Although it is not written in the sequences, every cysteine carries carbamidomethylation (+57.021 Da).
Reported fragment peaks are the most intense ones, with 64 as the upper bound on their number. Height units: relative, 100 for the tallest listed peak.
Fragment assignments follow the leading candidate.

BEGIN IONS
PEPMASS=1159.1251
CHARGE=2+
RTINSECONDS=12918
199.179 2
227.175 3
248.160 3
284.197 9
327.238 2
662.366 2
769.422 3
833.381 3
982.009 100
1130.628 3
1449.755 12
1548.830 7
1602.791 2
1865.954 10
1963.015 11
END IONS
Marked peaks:
ion	m/z
y2 +TK	248.160
y6	662.366
y14	1449.755
y15 +V	1548.830
y18 +PGY	1865.954
y19 +P	1963.015
y19^2+	982.009
b2 +LI	227.175
b3 +G	284.197
b8	769.422
a2	199.179
Ranking:
#1 LIGAPPGYVGFDQGGLLTEAITK (90%)
Modifications: none; Monoisotopic mass: 2316.2365 Da; Error: -0.4 ppm; Backbone bonds with an ion: 8 of 22; Observed mass: 2316.236 Da; Residues the ladder does not order: P6-Y8, G10-L17, T18-I21, T22-K23

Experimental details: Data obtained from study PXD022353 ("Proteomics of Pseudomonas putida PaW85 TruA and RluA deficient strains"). Source organism: Pseudomonas putida KT2440. Digest: trypsin. Tandem mass spectra were obtained on LTQ Orbitrap XL.